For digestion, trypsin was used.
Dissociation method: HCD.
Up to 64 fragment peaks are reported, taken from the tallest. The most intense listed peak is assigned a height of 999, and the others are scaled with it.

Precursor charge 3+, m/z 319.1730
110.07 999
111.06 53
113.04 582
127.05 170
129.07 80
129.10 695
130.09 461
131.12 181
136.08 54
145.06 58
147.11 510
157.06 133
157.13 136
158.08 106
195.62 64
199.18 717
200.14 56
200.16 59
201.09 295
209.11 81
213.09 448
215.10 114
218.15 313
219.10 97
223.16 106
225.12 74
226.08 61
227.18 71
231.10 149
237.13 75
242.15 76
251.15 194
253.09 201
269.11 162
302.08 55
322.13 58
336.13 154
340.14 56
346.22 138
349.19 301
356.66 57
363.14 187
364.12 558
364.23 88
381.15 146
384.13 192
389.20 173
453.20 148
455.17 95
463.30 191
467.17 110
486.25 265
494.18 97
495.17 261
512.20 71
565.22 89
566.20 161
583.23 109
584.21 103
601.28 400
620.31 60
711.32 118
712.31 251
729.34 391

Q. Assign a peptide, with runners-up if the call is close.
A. {"LIQDHMAK": "very high"}

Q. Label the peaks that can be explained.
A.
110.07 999 immonium H
111.06 53 ?
113.04 582 ?
127.05 170 ?
129.07 80 ?
129.10 695 y1-H2O
130.09 461 y1-NH3
131.12 181 ?
136.08 54 ?
145.06 58 ?
147.11 510 y1
157.06 133 ?
157.13 136 ?
158.08 106 ?
195.62 64 ?
199.18 717 a2
200.14 56 y2-H2O
200.16 59 ?
201.09 295 ?
209.11 81 ?
213.09 448 ?
215.10 114 ?
218.15 313 y2
219.10 97 ?
223.16 106 ?
225.12 74 ?
226.08 61 ?
227.18 71 b2
231.10 149 ?
237.13 75 ?
242.15 76 ?
251.15 194 ?
253.09 201 ?
269.11 162 ?
302.08 55 ?
322.13 58 ?
336.13 154 ?
340.14 56 HMA internal
346.22 138 ?
349.19 301 y3
356.66 57 y6-NH3++
363.14 187 ?
364.12 558 ?
364.23 88 ?
381.15 146 QDH internal
384.13 192 DHM internal
389.20 173 ?
453.20 148 ?
455.17 95 DHMA internal
463.30 191 ?
467.17 110 ?
486.25 265 y4
494.18 97 ?
495.17 261 ?
512.20 71 QDHM internal
565.22 89 ?
566.20 161 ?
583.23 109 ?
584.21 103 ?
601.28 400 y5
620.31 60 ?
711.32 118 y6-H2O
712.31 251 y6-NH3
729.34 391 y6

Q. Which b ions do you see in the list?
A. b2.